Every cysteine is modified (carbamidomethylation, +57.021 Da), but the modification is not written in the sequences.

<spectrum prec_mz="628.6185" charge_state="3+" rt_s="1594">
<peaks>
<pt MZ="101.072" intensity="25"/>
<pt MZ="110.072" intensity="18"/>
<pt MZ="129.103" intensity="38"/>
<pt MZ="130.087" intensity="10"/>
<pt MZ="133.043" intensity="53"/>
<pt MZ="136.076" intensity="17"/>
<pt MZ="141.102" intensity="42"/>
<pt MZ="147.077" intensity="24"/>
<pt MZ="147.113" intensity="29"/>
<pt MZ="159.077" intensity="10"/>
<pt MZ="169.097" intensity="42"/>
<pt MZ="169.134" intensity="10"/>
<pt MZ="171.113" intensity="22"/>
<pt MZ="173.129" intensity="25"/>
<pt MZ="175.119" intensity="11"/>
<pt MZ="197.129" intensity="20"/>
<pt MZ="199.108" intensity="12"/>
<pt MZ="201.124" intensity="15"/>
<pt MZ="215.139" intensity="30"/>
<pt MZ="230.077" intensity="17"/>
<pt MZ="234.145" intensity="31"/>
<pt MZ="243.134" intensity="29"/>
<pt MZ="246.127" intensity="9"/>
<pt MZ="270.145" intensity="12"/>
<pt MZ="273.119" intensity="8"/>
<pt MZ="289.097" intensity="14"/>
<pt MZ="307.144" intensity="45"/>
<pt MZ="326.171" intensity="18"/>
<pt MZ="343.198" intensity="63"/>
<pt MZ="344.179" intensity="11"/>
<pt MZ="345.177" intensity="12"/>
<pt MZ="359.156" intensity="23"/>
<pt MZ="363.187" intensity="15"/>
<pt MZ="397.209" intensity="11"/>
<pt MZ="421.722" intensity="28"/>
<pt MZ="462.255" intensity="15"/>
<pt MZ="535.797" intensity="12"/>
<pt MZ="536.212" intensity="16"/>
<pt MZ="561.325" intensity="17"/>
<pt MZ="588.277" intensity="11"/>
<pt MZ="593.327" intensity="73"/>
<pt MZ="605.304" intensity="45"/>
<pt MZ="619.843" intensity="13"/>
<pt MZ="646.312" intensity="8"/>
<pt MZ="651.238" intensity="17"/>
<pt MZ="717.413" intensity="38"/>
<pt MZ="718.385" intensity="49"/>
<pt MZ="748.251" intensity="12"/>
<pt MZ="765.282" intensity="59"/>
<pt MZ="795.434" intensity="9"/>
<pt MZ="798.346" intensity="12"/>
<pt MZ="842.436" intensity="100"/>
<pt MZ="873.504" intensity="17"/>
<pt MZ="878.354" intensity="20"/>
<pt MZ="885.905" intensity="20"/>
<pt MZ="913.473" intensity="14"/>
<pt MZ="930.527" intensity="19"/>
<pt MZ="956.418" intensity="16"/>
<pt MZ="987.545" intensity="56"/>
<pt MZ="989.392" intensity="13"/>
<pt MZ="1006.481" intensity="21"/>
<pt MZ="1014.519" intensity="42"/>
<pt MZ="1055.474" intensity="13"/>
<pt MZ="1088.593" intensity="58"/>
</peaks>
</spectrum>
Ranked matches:
1. KGFSGQLCQINDNDCK [0.60]
2. KGFSGQICQINDNDCK [0.40]
These differ only by I and L, which have the same mass.
Precursor neutral mass: 1882.834 Da
Fragment annotation for the first candidate: 765.28 y6 | 133.04 imm(C(cam)) | 718.39 b7 | 605.30 b6 | 307.14 y2 | 169.10 b2-NH3 | 129.10 y1-H2O | 147.11 y1 | 101.07 imm(Q) | 1006.48 b9 | 651.24 y5 | 536.21 y4 | 989.39 y8-NH3 | 748.25 y6-NH3 | 588.28 b6-NH3 | 130.09 y1-NH3 | 273.12 internal SGQ
Probably co-isolated: APTGGGVGVVVESK [z=2] - 234.15 y2 | 270.15 b3 | 363.19 y3 | 462.26 y4 | 561.33 y5 | 717.41 y7 | 795.43 b10 | 873.50 y9 | 930.53 y10 | 987.55 y11 | 1088.59 y12

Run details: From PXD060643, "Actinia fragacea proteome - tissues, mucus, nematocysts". The sample comes from Actinia fragacea. Sample details: extract: SDT buffer protein extract, trypsin digest. The enzyme used for digestion was trypsin. Data were collected with HCD fragmentation on Q Exactive HF.